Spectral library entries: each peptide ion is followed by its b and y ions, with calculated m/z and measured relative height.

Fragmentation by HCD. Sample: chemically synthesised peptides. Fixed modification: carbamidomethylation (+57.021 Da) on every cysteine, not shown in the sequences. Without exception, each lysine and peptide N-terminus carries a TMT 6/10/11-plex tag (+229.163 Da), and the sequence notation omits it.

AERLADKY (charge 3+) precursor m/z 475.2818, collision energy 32
182.08 14 y1
293.68 25 b3^2+
301.21 7 b1
350.22 3 b4^2+
385.74 5 b5^2+
430.25 15 b2
443.25 100 b6^2+
497.80 11 y6^2+
539.34 80 y2
562.32 6 y7^2+
654.37 37 y3
725.40 28 y4
838.49 17 y5
885.50 7 b6

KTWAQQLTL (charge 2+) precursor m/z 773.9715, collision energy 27
233.15 4 y2
473.30 3 b4^2+
474.29 2 y4
537.33 9 b5^2+
601.36 55 b6^2+
602.35 1 y5
657.90 100 b7^2+
688.48 2 b2
708.42 74 b8^2+
874.56 2 b3
945.59 3 b4
1073.65 4 b5
1201.71 2 b6
1314.79 1 b7

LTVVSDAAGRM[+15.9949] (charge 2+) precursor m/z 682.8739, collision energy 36
166.05 25 y1
343.25 96 b1
444.30 64 b2
450.21 3 y4
521.25 49 y5
543.37 69 b3
600.35 52 b10^2+
636.28 3 y6
723.31 8 y7
729.47 14 b5
822.38 7 y8
844.50 100 b6
915.53 25 b7
921.45 4 y9
986.57 18 b8
1022.49 8 y10
1043.59 12 b9

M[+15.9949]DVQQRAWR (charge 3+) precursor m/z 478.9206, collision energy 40
175.12 68 y1
294.67 1 y4^2+
358.70 6 y5^2+
361.20 18 y2
377.21 4 b1
422.73 7 y6^2+
432.24 42 y3
472.26 100 y7^2+
492.23 18 b2
502.26 1 b6^2+
529.78 34 y8^2+
588.34 1 y4
591.30 6 b3
716.40 1 y5
844.45 1 y6

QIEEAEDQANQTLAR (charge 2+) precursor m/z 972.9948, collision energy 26
175.12 11 y1
246.16 3 y2
358.23 31 b1
359.24 6 y3
460.29 5 y4
471.31 23 b2
588.35 4 y5
600.36 25 b3
702.39 9 y6
729.40 27 b4
773.43 7 y7
794.38 5 y14^2+
800.44 15 b5
901.48 100 y8
929.48 19 b6
1016.51 24 y9
1044.50 88 b7
1145.55 13 y10
1172.56 10 b8
1216.59 29 y11
1243.60 13 b9
1345.63 22 y12
1357.64 5 b10
1474.68 27 y13
1485.70 6 b11
1587.76 23 y14
1699.83 5 b13
1770.87 9 b14